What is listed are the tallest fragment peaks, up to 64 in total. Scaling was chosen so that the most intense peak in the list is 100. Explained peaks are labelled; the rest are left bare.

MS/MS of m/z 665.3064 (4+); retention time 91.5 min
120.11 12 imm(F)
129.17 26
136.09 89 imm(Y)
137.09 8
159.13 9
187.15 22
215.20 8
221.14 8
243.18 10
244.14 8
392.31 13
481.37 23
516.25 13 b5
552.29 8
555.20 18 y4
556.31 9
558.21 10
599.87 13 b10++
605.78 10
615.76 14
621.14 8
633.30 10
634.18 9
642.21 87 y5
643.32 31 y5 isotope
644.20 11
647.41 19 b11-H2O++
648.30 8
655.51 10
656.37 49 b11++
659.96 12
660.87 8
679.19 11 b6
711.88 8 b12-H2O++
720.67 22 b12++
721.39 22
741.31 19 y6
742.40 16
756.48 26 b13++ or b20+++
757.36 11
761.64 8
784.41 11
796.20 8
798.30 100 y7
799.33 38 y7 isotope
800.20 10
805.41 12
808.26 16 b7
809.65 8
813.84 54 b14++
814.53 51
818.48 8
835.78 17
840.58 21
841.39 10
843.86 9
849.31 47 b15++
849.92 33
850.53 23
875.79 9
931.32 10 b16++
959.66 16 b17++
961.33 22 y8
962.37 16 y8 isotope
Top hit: KDSGQYEKDFLEADAYGVSYNMK
How sure: 0.99
PTMs: none | Precursor mass error: +0.4 ppm | Intensity explained: 57% | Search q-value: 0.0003 | Order not fixed by the main ion series: K1-Q5, K8-F10, A13-D14, Y20-K23

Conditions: Enzymatic digestion was performed using trypsin. Fragmentation by HCD. MS2 resolution: low (0.5 m/z tolerance).